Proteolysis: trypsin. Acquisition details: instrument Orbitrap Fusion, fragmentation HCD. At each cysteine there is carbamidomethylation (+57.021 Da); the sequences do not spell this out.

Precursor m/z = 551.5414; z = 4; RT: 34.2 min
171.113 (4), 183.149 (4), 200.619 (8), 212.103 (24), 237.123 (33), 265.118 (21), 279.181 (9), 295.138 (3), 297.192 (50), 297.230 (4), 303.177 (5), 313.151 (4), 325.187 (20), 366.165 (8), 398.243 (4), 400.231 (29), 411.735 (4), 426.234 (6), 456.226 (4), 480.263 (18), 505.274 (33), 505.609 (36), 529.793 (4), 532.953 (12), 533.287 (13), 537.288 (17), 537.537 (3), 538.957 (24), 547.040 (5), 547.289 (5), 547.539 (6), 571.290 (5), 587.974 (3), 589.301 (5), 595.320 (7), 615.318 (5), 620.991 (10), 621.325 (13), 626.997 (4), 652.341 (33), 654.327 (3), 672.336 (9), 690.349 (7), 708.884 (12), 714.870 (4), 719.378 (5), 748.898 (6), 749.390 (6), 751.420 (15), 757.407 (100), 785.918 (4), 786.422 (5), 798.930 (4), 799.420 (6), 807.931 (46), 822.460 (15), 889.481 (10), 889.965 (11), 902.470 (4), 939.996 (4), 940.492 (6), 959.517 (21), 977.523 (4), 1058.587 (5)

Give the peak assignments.
y3+ (303.177), y4+ (400.231), y4++ (200.619), y5+ (537.288), y7+ (751.420), y8+ (822.460), y8++ (411.735), y9+ (959.517), y9++ (480.263), y10+ (1058.587), y10++ (529.793), y11++ (595.320), y12++ (652.341), y13++ (708.884), y14++ (757.407), y14+++ (505.274), y15++ (807.931), y15+++ (538.957), y17++ (939.996), y17+++ (626.997), b3+ (212.103), b4+ (325.187), b5+ (426.234), b6+ (589.301), b7+ (690.349), b17++ (902.470), y14-NH3++ (748.898), y15-H2O++ (798.930), y15-NH3++ (799.420), b6-H2O+ (571.290), b7-H2O+ (672.336), a4+ (297.192), a5+ (398.243), precursor-H2O++++ (547.040), precursor-NH3++++ (547.289), internal-GI (171.113), internal-TY-CO (237.123), internal-TY (265.118), internal-TYT (366.165), internal-PINM (456.226), y14+++ M+1 (505.609), precursor-NH3++++ M+1 (547.539), y17++ M+1 (940.492)

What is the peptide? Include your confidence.
GPGITYTPINMVHATLHPGAR (99%)